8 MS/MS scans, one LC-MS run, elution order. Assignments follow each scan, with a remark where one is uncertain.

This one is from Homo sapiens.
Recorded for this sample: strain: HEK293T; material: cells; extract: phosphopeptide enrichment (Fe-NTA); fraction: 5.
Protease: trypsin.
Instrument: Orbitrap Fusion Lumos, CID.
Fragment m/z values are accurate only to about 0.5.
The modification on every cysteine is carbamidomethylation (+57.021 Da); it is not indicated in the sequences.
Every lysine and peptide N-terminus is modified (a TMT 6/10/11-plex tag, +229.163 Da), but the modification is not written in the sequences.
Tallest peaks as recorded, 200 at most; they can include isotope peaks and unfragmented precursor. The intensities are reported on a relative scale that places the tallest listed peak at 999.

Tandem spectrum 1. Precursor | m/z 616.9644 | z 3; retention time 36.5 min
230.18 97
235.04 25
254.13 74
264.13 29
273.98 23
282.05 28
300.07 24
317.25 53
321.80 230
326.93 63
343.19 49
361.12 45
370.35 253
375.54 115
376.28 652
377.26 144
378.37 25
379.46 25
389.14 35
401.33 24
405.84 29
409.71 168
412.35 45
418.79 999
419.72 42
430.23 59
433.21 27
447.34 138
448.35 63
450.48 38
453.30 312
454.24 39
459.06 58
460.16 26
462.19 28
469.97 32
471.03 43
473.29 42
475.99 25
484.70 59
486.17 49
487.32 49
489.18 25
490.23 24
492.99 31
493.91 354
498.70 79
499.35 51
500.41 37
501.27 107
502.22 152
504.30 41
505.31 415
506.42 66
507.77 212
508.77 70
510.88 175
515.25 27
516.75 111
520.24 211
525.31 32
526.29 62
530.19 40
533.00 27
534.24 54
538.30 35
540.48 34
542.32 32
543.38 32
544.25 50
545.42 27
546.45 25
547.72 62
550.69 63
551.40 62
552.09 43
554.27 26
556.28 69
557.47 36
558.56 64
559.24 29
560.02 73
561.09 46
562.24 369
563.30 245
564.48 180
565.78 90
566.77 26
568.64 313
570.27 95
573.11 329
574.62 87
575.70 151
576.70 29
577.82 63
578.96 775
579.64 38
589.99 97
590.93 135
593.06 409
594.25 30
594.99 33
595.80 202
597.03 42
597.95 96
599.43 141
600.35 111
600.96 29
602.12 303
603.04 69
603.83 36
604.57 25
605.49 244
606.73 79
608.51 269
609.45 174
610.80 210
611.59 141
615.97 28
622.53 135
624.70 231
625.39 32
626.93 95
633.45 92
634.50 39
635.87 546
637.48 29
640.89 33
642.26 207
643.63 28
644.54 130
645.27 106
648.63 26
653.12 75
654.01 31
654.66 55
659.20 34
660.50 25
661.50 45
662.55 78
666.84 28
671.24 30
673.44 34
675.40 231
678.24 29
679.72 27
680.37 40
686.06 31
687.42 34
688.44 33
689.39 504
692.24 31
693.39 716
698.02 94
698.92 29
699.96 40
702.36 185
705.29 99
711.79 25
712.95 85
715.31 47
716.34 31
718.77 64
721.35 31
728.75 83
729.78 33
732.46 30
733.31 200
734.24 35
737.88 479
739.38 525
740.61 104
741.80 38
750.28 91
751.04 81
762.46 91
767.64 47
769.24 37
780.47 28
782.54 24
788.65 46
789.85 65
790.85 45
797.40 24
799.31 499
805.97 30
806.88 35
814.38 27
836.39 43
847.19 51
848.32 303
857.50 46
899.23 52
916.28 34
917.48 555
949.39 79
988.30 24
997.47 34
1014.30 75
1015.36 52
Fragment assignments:
mz,ion
376.28,y(1)
377.26,y(1) M+1
447.34,y(2)
453.30,b(2)-H2O or y(7) 2+
507.77,b(7) 2+
562.24,y(3)
633.45,y(4)
634.50,y(4) M+1
644.54,b(10) 2+
689.39,b(4)
Proposed peptides:
1) QLSMS(ph)SADSADAK (prob. 50%)
2) QLSMSS(ph)ADSADAK (prob. 30%)
3) QLS(ph)MSSADSADAK (prob. 5%)

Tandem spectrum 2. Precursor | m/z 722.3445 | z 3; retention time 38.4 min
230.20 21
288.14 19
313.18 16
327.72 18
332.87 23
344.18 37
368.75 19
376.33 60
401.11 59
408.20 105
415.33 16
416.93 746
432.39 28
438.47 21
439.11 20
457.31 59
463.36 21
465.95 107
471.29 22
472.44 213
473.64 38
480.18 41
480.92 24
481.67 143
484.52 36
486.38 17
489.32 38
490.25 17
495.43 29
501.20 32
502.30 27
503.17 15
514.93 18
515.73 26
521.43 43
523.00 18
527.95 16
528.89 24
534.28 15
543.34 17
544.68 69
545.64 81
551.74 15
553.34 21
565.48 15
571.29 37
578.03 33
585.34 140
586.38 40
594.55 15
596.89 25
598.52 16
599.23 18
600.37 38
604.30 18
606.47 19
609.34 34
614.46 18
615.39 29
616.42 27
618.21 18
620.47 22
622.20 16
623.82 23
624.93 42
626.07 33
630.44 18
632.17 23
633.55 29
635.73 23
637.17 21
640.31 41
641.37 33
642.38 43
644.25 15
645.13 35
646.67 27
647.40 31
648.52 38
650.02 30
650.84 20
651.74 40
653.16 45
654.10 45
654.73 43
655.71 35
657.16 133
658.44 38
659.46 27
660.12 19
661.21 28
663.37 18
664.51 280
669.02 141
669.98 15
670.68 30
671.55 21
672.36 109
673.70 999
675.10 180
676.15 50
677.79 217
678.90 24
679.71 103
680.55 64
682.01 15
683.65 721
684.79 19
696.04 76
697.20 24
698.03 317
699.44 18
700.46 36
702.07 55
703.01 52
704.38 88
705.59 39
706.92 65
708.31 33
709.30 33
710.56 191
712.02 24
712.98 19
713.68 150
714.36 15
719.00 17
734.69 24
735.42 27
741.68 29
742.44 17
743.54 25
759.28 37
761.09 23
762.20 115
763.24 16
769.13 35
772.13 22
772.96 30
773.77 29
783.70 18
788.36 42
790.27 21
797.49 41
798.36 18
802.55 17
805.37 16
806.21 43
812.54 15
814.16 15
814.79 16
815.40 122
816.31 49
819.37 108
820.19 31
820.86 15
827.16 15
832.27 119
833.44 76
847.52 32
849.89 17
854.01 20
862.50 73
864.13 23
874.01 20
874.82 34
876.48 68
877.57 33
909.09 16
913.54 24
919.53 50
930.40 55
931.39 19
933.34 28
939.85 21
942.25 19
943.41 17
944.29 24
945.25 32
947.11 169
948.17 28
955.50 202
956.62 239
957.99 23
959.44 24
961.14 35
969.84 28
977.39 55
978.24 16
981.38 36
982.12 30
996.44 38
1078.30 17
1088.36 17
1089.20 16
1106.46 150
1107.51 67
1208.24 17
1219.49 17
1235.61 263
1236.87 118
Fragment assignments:
mz,ion
344.18,b(1)
416.93,y(7)-H3PO4 2+ or y(11)-H3PO4 3+
457.31,b(2)
465.95,y(7) 2+ or y(12)-H3PO4 3+
481.67,y(8)-H3PO4 2+
501.20,y(4)-H3PO4
585.34,b(3)
586.38,b(3) M+1
672.36,b(4)
673.70,y(11) 2+
735.42,y(6)-H3PO4
762.20,y(5)
763.24,y(5) M+1
815.40,y(6)-H2O
819.37,b(5)
820.19,b(5) M+1
876.48,b(6)
877.57,b(6) M+1
930.40,y(7)
931.39,y(7) M+1
947.11,b(15)-H3PO4 2+
977.39,b(7)
978.24,b(7) M+1
1106.46,b(8)
1107.51,b(8) M+1
1235.61,b(9)
Proposed peptides:
1) NLQSFGTEEPAYS(ph)TRR (prob. 55%)
2) NLQSFGTEEPAYST(ph)RR (prob. 45%)

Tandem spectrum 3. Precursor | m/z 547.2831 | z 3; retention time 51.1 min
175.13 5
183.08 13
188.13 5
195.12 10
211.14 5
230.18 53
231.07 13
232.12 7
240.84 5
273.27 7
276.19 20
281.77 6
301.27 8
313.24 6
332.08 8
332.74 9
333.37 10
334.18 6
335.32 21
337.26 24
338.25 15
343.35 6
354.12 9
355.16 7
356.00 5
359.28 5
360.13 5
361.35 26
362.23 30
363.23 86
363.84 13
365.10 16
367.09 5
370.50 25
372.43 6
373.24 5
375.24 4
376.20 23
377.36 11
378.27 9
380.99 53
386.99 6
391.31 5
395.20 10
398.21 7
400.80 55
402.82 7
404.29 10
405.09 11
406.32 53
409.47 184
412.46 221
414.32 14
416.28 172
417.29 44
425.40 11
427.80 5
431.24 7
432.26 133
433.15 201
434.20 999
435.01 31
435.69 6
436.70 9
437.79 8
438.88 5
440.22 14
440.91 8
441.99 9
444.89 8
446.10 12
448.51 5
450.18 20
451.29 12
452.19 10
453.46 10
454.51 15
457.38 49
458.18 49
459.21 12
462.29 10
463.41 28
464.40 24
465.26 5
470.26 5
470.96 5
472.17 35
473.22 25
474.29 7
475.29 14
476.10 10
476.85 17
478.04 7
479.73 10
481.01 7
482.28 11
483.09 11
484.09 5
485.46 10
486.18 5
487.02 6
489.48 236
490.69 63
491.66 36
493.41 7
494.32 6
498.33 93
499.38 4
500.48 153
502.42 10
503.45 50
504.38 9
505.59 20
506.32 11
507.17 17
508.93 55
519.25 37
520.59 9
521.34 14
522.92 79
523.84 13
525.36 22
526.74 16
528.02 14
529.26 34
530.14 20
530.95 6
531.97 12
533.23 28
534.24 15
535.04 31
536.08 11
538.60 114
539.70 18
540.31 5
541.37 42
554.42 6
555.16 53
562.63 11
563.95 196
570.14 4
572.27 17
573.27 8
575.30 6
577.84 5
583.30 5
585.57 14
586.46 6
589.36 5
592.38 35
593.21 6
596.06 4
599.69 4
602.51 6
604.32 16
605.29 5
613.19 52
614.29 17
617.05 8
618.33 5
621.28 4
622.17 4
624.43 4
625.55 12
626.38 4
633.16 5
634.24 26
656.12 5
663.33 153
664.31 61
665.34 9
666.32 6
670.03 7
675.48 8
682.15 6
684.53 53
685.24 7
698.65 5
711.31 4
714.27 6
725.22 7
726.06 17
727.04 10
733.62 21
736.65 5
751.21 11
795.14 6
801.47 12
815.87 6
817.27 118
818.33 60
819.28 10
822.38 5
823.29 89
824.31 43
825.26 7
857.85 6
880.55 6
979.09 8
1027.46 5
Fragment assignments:
mz,ion
363.23,y(7)-H3PO4 2+
409.47,b(6) 2+
412.46,y(7) 2+
416.28,y(4)-H3PO4
417.29,y(4)-H3PO4 M+1
433.15,b(2)-NH3
450.18,b(2)
489.48,y(9) 2+
563.95,b(9) 2+
592.38,b(10) 2+
613.19,y(5)
614.29,y(5) M+1
663.33,b(4)
664.31,b(4) M+1
684.53,b(12)-H3PO4 2+
817.27,b(6)
818.33,b(6) M+1
823.29,y(7)
824.31,y(7) M+1
Proposed peptides:
1) YGVNPGPIVGT(ph)TR (prob. 75%)
2) YGVNPGPIVGTT(ph)R (prob. 20%)

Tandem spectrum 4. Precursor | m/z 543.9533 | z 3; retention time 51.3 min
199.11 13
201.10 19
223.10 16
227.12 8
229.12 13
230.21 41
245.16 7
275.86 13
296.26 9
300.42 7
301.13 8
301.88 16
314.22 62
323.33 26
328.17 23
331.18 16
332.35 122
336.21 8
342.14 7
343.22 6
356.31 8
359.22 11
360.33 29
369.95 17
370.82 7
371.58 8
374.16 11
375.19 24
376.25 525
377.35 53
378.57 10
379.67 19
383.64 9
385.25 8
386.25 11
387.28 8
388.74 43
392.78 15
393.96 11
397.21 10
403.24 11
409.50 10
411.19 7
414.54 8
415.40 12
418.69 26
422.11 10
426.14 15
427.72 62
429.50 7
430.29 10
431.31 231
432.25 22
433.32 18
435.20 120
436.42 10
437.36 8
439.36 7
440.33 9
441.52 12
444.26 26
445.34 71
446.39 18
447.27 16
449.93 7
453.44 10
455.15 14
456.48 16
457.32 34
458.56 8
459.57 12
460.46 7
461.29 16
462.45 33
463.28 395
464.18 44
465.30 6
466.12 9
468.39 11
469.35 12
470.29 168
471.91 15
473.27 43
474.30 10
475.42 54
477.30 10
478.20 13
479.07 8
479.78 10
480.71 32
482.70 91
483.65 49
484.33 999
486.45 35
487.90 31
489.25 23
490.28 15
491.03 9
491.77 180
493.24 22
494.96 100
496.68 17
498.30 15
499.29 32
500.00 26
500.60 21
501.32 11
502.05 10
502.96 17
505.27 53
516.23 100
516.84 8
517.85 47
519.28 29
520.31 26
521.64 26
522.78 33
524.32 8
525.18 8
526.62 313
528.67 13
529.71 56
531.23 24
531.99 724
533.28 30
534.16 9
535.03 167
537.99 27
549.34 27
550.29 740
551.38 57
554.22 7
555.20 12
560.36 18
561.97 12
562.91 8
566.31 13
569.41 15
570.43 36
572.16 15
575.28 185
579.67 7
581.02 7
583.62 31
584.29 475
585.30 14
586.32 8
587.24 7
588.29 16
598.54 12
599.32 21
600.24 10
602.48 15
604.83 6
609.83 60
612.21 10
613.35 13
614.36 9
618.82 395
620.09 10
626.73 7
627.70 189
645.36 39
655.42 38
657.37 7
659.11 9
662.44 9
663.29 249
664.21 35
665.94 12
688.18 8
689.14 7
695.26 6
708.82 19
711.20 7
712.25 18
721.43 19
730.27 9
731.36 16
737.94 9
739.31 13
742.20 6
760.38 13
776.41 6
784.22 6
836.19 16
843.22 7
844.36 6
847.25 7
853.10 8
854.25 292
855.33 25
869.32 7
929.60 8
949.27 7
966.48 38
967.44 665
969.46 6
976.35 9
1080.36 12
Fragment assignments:
mz,ion
332.35,y(4) 2+
376.25,y(1)
377.35,y(1) M+1
388.74,y(5) 2+
427.72,b(6) 2+
435.20,b(7)-H3PO4 2+
445.34,y(2)-H2O
446.39,y(2)-H2O M+1
457.32,b(3)-H2O
463.28,y(2)
464.18,y(2) M+1
480.71,y(7)-H3PO4 2+
484.33,b(7) 2+
491.77,b(8)-H3PO4 2+
531.99,b(8)-H2O 2+
533.28,y(3)-NH3
534.16,y(3)-NH3 M+1
535.03,b(9)-H3PO4 2+
550.29,y(3)
551.38,y(3) M+1
575.28,b(9)-H2O 2+
584.29,b(9) 2+
618.82,b(10)-H2O 2+
627.70,b(10) 2+
645.36,y(4)-H2O
663.29,y(4)
664.21,y(4) M+1
854.25,b(6)
855.33,b(6) M+1
967.44,b(7)
Proposed peptides:
1) ASSPS(ph)DIISSK (prob. 65%)
2) ASS(ph)PSDIISSK (prob. 20%)
3) AS(ph)SPSDIISSK (prob. 10%)

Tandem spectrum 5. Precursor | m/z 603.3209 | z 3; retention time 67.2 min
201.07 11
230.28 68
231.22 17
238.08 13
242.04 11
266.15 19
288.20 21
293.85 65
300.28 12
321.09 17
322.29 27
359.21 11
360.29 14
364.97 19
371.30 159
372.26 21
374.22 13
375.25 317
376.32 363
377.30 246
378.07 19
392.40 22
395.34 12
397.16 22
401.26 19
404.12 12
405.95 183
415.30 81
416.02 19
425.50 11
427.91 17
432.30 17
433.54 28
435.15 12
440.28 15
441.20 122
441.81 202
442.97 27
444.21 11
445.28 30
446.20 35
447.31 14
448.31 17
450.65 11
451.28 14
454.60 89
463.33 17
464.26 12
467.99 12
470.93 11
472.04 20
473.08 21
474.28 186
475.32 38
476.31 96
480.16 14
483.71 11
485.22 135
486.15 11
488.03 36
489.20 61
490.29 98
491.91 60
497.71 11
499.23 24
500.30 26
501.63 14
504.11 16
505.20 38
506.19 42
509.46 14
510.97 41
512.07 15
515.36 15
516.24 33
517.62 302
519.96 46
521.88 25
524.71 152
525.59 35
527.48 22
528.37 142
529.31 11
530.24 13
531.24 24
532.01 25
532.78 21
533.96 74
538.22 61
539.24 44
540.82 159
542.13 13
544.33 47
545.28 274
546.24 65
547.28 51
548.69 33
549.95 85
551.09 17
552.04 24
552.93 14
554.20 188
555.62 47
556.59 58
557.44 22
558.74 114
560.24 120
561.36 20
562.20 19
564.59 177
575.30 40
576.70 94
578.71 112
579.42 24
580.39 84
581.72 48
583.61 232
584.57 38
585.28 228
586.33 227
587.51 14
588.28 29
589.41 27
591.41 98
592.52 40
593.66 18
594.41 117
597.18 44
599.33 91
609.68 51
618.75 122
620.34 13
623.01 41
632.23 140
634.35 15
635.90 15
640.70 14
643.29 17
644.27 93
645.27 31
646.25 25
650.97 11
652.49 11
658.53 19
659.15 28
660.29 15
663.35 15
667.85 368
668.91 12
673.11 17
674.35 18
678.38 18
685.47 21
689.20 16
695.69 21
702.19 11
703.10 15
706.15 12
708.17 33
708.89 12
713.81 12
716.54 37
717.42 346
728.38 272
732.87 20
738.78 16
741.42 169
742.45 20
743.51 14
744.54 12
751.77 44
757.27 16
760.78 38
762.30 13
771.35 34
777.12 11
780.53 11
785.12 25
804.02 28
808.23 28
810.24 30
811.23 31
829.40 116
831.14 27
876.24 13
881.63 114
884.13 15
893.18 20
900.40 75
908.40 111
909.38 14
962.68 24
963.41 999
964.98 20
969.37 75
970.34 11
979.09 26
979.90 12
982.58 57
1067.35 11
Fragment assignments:
mz,ion
288.20,y(2)
371.30,y(7) 2+
375.25,y(3)
405.95,y(8)-H3PO4 2+
415.30,b(2)
441.20,y(9)-H3PO4 2+
454.60,y(8) 2+
474.28,y(4)
475.32,y(4) M+1
485.22,b(8)-H3PO4 2+
490.29,y(9) 2+
500.30,a(3)
528.37,b(3)
529.31,b(3) M+1
540.82,y(10) 2+
545.28,y(5)
546.24,y(5) M+1
583.61,b(10)-H3PO4 2+
599.33,b(4)
618.75,b(11)-H3PO4 2+
644.27,y(6)
645.27,y(6) M+1
667.85,b(11) 2+
717.42,b(12) 2+
728.38,b(5)
741.42,y(7)
742.45,y(7) M+1
829.40,b(6)
900.40,b(7)
908.40,y(8)
909.38,y(8) M+1
982.58,y(10)-H3PO4
Proposed peptides:
1) QGLAETAS(ph)PVAVSLR (prob. 99%)

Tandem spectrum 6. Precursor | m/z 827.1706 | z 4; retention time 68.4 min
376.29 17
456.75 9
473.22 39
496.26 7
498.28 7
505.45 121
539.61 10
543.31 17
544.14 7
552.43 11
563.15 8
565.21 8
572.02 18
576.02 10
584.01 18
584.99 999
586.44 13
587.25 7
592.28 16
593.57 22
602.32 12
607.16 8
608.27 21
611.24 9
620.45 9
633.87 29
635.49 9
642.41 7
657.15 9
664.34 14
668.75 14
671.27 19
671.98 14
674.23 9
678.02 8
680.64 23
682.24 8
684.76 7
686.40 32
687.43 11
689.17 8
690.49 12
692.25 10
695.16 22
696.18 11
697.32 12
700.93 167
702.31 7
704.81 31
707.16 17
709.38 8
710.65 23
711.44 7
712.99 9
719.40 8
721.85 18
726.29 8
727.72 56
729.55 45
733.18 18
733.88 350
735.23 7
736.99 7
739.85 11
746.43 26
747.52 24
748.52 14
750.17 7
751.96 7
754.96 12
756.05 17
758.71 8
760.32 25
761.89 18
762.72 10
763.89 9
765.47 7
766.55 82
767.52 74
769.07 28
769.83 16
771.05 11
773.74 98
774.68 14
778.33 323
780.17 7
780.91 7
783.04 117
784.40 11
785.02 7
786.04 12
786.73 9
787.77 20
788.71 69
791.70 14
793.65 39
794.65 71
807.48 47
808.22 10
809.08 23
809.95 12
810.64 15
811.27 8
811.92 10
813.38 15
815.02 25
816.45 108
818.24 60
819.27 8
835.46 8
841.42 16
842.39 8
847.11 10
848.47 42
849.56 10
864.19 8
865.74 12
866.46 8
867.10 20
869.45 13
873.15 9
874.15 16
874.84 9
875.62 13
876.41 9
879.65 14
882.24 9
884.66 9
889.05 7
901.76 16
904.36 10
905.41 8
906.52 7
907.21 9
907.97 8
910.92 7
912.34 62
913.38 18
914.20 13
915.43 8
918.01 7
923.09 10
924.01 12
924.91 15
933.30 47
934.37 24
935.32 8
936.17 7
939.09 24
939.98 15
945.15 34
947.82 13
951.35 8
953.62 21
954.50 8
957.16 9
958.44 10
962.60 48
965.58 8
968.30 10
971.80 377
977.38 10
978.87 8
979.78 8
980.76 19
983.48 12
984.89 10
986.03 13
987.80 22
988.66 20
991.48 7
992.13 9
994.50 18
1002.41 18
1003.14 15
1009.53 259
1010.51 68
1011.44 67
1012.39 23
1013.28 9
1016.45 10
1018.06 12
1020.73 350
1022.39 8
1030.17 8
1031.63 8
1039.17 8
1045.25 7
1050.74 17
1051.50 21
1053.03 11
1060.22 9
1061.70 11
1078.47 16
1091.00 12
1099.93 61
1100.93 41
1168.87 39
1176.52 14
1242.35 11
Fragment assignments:
mz,ion
473.22,b(2)
505.45,y(9) 2+
584.99,y(5) or b(7)-H3PO4 2+
608.27,y(11)-H3PO4 2+
686.40,y(6)
687.43,y(6) M+1
700.93,y(12) 2+
733.88,b(17)-H3PO4 3+
766.55,b(17) 3+
912.34,y(8)
913.38,y(8) M+1
953.62,b(14) 2+
971.80,y(18) 2+
1009.53,y(9)
1010.51,y(9) M+1
1020.73,y(19) 2+
1099.93,b(17)-H3PO4 2+
Proposed peptides:
1) QDVVGKT(ph)PPSTTVGSHS(ph)PPETPVLTR (prob. 55%)
2) QDVVGKTPPS(ph)TTVGSHS(ph)PPETPVLTR (prob. 20%)
3) QDVVGKTPPSTT(ph)VGSHS(ph)PPETPVLTR (prob. 10%)
4) QDVVGKTPPST(ph)TVGSHS(ph)PPETPVLTR (prob. 5%)

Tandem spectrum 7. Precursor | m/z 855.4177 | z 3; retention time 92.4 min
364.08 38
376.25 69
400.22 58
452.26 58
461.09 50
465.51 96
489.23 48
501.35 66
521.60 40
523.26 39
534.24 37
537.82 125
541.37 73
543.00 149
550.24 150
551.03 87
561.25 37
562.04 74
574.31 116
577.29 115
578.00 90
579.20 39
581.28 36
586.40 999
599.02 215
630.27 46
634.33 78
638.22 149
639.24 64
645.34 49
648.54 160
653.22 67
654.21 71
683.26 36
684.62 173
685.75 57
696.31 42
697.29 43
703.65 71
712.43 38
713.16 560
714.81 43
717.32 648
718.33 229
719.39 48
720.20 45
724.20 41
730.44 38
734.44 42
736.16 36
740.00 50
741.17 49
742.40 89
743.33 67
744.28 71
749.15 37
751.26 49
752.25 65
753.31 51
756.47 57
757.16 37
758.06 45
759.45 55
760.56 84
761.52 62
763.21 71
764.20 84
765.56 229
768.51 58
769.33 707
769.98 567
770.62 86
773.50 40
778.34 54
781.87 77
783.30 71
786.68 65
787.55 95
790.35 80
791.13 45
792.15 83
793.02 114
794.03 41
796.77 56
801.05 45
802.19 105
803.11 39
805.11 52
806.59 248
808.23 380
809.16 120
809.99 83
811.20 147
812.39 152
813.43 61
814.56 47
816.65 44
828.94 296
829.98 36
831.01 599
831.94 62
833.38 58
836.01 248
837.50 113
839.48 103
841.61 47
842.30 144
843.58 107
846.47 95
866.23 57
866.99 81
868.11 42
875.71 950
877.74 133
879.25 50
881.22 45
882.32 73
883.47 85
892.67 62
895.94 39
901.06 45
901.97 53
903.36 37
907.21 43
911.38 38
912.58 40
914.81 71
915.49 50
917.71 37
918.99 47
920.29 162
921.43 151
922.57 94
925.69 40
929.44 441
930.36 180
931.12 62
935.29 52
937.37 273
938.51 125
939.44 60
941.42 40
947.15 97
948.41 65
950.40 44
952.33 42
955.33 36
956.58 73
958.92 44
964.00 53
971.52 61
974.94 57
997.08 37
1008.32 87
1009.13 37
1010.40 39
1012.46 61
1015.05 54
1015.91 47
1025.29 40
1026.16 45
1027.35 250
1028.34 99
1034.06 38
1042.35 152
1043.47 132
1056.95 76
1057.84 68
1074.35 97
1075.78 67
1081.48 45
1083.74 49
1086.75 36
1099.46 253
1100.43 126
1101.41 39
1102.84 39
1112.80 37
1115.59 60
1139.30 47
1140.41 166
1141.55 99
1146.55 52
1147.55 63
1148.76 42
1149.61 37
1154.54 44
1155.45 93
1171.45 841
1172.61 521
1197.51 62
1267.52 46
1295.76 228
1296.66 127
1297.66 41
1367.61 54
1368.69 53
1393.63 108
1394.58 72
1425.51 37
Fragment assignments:
mz,ion
400.22,b(2)
537.82,y(9) 2+
586.40,y(10) 2+
638.22,y(5)
639.24,y(5) M+1
648.54,b(11)-H3PO4 2+
713.16,y(13) 2+
717.32,b(5)-H3PO4
718.33,b(5)-H3PO4 M+1
751.26,y(6)
765.56,b(13)-H3PO4 2+
769.33,y(14) 2+
808.23,y(7)
809.16,y(7) M+1
875.71,y(16) 2+
920.29,y(8)-NH3
929.44,b(7)-H3PO4
930.36,b(7)-H3PO4 M+1
937.37,y(8)
938.51,y(8) M+1
1027.35,b(7)
1028.34,b(7) M+1
1074.35,y(9)
1099.46,b(9)-H3PO4
1100.43,b(9)-H3PO4 M+1
1140.41,b(8)
1141.55,b(8) M+1
1146.55,b(20)-H3PO4 2+
1171.45,y(10)
1172.61,y(10) M+1
1197.51,b(9)
1367.61,y(12)
1368.69,y(12) M+1
1393.63,b(11)
1394.58,b(11) M+1
Proposed peptides:
1) AVTFS(ph)PDLGPVPHEGLGEYNR (prob. 98%)

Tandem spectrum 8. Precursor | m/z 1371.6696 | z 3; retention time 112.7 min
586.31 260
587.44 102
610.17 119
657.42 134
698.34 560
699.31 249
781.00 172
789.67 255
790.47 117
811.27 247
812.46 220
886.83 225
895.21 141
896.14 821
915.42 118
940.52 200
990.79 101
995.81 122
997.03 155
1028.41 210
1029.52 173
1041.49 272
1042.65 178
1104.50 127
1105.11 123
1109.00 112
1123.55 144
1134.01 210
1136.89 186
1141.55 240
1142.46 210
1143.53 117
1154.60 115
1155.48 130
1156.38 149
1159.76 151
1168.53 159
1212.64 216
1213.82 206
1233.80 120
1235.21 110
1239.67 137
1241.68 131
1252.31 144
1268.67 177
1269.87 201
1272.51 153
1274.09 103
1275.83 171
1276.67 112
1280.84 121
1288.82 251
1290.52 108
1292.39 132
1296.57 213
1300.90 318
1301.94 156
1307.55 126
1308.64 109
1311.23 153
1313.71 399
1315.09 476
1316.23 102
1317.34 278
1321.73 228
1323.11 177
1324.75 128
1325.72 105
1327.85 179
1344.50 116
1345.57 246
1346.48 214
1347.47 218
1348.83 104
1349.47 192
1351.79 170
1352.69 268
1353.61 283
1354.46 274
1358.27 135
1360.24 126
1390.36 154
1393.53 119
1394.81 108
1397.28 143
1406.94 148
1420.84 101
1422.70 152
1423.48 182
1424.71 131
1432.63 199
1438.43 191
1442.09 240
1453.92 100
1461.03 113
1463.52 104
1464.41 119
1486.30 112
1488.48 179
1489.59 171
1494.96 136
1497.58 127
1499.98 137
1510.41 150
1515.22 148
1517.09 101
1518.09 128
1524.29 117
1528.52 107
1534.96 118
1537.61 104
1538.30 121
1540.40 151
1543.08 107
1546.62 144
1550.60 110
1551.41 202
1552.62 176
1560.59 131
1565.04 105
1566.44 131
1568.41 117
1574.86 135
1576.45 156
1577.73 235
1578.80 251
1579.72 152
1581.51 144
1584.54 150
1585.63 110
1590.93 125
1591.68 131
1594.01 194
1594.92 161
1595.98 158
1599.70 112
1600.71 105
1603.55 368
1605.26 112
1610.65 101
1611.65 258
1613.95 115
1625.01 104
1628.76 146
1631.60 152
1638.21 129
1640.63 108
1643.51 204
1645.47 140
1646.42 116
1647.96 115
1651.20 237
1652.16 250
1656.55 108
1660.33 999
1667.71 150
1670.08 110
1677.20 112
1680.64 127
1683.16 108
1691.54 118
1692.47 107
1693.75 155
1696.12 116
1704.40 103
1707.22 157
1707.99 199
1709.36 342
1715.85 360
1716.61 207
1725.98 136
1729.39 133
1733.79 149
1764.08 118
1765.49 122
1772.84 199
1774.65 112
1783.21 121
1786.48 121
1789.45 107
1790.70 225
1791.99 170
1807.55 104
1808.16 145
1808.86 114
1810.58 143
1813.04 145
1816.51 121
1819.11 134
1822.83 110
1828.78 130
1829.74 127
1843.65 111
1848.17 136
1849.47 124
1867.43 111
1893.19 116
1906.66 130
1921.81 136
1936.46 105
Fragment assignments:
mz,ion
586.31,b(3)
587.44,b(3) M+1
698.34,y(7)
915.42,b(6)
940.52,y(9)
1041.49,y(10)
1042.65,y(10) M+1
1123.55,b(8)-H2O
1141.55,b(8)
1142.46,b(8) M+1
1154.60,y(11)
1212.64,b(9)
1213.82,b(9) M+1
1268.67,y(12)
1313.71,b(10)
1352.69,b(11)-H2O
1577.73,y(15)
1599.70,y(31) 2+
Proposed peptides:
1) LQDISELLATGAGLS(ph)ESEAEPDGDHNITELPQAVAGR (prob. 40%)
2) LQDISELLATGAGLSES(ph)EAEPDGDHNITELPQAVAGR (prob. 35%)
3) LQDISELLAT(ph)GAGLSESEAEPDGDHNITELPQAVAGR (prob. 10%)